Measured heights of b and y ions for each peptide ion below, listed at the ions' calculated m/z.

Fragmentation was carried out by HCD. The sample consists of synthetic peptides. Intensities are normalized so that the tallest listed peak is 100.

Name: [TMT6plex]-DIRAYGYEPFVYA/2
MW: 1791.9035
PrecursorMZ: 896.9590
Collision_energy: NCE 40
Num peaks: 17
253.118 16 y_2
345.197 19 b_1
453.256 10 b_6^2
458.281 5 b_2
534.787 16 b_7^2
599.309 57 b_8^2
614.382 4 b_3
647.835 100 b_9^2
685.419 1 b_4
721.369 21 b_10^2
770.904 1 b_11^2
905.504 4 b_6
1068.568 5 b_7
1197.610 15 b_8
1294.663 2 b_9
1441.731 4 b_10
1448.721 3 y_12

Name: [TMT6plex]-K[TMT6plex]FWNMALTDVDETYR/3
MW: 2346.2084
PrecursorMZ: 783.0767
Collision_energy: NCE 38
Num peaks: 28
175.119 29 y_1
294.218 14 b_1^2
338.182 6 y_2
367.752 18 b_2^2
439.230 14 y_3
460.792 19 b_3^2
517.813 78 b_4^2
568.273 41 y_4
583.333 48 b_5^2
587.428 10 b_1
618.852 50 b_6^2
675.394 14 b_7^2
683.299 9 y_5
725.918 7 b_8^2
734.497 6 b_2
782.368 33 y_6
783.431 100 b_9^2
890.479 10 b_11^2
897.395 12 y_7
955.000 2 b_12^2
998.443 20 y_8
1034.619 7 b_4
1087.056 4 b_14^2
1111.527 15 y_9
1182.564 14 y_10
1236.696 3 b_6
1313.604 4 y_11
1427.647 5 y_12

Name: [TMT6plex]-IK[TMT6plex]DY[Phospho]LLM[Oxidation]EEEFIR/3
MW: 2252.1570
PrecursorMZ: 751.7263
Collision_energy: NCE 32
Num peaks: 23
175.119 37 y_1
288.203 4 y_2
343.254 15 b_1
350.760 18 b_2^2
408.273 100 b_3^2
435.271 17 y_3
529.788 15 b_4^2
564.314 15 y_4
586.330 30 b_5^2
642.872 42 b_6^2
693.357 17 y_5
716.390 22 b_7^2
780.911 14 b_8^2
815.539 3 b_3
822.399 14 y_6
845.432 11 b_9^2
909.954 24 b_10^2
955.962 8 y_12^2
969.435 7 y_7
983.488 12 b_11^2
1040.030 7 b_12^2
1082.519 4 y_8
1438.632 6 y_10

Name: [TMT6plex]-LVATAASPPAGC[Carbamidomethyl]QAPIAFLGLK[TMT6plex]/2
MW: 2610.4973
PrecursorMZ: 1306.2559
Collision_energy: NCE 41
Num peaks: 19
343.254 100 b_1
376.276 48 y_1
442.323 77 b_2
489.360 16 y_2
513.360 64 b_3
546.381 52 y_3
614.407 66 b_4
659.465 25 y_4
685.445 66 b_5
756.482 54 b_6
806.534 18 y_5
843.514 36 b_7
877.571 17 y_6
885.003 4 y_15^2
990.655 2 y_7
1087.708 22 y_8
1158.745 5 y_9
1671.945 1 y_14
1768.998 2 y_15

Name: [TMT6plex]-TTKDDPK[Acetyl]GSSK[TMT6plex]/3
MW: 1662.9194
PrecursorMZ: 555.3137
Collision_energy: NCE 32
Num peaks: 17
376.276 10 y_1
389.237 6 y_5^2
395.711 6 b_5^2
437.763 98 y_6^2
444.237 2 b_6^2
463.308 17 y_2
495.277 2 y_7^2
529.290 16 b_7^2
550.340 22 y_3
557.801 7 b_8^2
560.361 3 b_3
601.317 3 b_9^2
607.361 100 y_4
675.387 7 b_4
777.467 11 y_5
790.414 66 b_5
874.520 7 y_6

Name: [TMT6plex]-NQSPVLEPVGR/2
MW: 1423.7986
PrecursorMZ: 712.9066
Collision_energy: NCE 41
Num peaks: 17
175.119 35 y_1
232.140 11 y_2
331.209 3 y_3
344.213 42 b_1
428.262 100 y_4
472.272 40 b_2
557.304 8 y_5
559.304 48 b_3
656.357 4 b_4
670.388 9 y_6
755.425 50 b_5
769.457 3 y_7
866.509 31 y_8
868.509 23 b_6
953.541 16 y_9
997.552 22 b_7
1081.600 7 y_10

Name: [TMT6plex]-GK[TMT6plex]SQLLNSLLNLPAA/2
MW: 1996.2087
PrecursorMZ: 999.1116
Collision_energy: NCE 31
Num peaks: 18
258.145 28 y_3
371.229 4 y_4
600.379 5 b_7^2
643.895 17 b_8^2
700.437 30 b_9^2
756.979 39 b_10^2
814.001 100 b_11^2
859.540 1 b_4
870.543 52 b_12^2
954.588 2 b_14^2
972.624 2 b_5
1085.708 3 b_6
1199.751 2 b_7
1286.783 2 b_8
1399.867 3 b_9
1512.951 2 b_10
1626.994 4 b_11
1740.078 3 b_12

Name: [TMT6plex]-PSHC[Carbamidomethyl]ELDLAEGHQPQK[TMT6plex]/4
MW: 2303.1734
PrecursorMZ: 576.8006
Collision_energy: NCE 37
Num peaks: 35
276.161 9 b_3^2
301.197 9 y_3^2
356.176 18 b_4^2
376.276 33 y_1
414.255 17 b_2
420.697 39 b_5^2
433.756 2 y_5^2
462.267 2 y_6^2
477.239 8 b_6^2
504.334 14 y_2
525.919 1 b_12^3
526.788 2 y_7^2
534.753 62 b_7^2
551.314 31 b_3
562.307 5 y_8^2
568.605 2 b_13^3
591.295 11 b_8^2
601.387 100 y_3
618.849 4 y_9^2
626.813 7 b_9^2
676.362 6 y_10^2
691.335 3 b_10^2
711.345 2 b_4
719.845 3 b_11^2
729.446 6 y_4
732.904 3 y_11^2
840.387 4 b_5
877.441 1 y_13^2
923.526 2 y_6
953.471 2 b_6
1068.498 7 b_7
1181.582 2 b_8
1252.619 2 b_9
1381.662 2 b_10
1438.683 3 b_11

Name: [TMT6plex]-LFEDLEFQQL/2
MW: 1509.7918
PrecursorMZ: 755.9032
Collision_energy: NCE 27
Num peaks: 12
132.102 3 y_1
260.160 25 y_2
343.254 2 b_1
388.219 5 y_3
490.323 2 b_2
535.287 4 y_4
619.365 4 b_3
734.392 20 b_4
847.476 25 b_5
976.519 100 b_6
1123.587 38 b_7
1251.646 31 b_8